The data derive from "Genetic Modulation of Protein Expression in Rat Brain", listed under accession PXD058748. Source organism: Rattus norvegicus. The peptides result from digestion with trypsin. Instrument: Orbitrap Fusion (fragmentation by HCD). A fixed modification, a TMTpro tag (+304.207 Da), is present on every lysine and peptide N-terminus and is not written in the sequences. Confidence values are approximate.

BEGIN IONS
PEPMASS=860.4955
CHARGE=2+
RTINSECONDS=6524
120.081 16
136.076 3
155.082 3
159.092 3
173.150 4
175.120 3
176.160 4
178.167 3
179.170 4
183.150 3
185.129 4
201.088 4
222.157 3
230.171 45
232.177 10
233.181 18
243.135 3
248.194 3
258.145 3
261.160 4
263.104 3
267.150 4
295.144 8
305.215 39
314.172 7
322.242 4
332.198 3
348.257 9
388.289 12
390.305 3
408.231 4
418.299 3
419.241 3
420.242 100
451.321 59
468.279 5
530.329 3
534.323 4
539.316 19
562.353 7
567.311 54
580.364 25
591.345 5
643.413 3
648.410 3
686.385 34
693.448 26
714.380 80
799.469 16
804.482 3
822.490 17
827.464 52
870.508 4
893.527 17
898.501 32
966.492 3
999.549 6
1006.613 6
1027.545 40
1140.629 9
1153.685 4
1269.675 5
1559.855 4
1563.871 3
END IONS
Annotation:
  120.081 imm F
  185.129 internal LA
  201.088 internal AE
  243.135 internal EL
  261.160 internal FL
  267.150 internal FF-CO
  295.144 internal FF
  305.215 intact tag
  314.172 internal LAE
  332.198 internal FLA
  408.231 internal FFL
  420.242 b1
  451.321 y1
  539.316 a2
  562.353 y2-H2O
  567.311 b2
  580.364 y2
  686.385 a3
  693.448 y3
  714.380 b3
  799.469 a4
  804.482 y4-H2O
  822.490 y4
  827.464 b4
  870.508 a5
  893.527 y5
  898.501 b5
  999.549 a6
  1006.613 y6
  1027.545 b6
  1140.629 b7
  1153.685 y7
  1269.675 b8
Best hit: DFFLAELEK
Match confidence: almost certain
Formula: C69[13C]14H128N12[15N]4O22; Calculated mass: 1718.9740 Da; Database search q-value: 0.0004; Neutral mass: 1718.976 Da; Order not fixed by the main ion series: none